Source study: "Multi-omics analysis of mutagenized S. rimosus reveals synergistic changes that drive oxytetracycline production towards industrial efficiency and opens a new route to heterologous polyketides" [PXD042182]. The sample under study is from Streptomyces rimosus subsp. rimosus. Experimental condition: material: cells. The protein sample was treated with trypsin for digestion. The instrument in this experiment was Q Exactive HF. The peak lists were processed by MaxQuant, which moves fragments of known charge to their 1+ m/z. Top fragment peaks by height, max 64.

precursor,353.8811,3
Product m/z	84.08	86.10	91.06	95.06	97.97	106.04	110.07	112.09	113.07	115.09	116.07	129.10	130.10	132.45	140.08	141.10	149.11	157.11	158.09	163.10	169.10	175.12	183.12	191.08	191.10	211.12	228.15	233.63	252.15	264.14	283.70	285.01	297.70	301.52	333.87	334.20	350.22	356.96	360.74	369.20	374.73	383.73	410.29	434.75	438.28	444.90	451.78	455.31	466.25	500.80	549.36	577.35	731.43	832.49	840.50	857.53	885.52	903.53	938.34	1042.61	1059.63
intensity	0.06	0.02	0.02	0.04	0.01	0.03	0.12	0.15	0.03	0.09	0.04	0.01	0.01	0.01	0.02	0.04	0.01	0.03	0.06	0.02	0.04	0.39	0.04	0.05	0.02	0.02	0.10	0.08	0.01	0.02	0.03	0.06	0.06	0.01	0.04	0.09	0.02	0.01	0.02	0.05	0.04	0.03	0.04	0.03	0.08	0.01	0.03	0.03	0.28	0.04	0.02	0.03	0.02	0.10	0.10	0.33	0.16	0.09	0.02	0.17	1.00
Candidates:
* RAPLRPGHR: secure
Elemental formula: C45H78N20O10; Intensity explained: 71%; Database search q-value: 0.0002; Protein: beta-N-acetylhexosaminidase (exo I2, A0ABY3Z5X8); Location: 131-139; Protein's organism: Streptomyces rimosus; Observed mass: 1058.621 Da
Marked peaks: Imm-L/I = 86.10, Imm-H = 110.07, Imm-R-NH3 = 112.09, y1-H2O = 157.11, y1-NH3 = 158.09, b3++ = 163.10, y1 = 175.12, b2-NH3 = 211.12, b2 = 228.15, y4++ = 233.63, b5++ = 297.70, y3 = 369.20, b7++ = 374.73, a4 = 410.29, b8-NH3++ = 434.75, b4 = 438.28, y4 = 466.25, b5-NH3 = 577.35, b7-NH3 = 731.43, y7 = 832.49, a8 = 857.53, b8 = 885.52, y8 = 903.53, precursor = 1059.63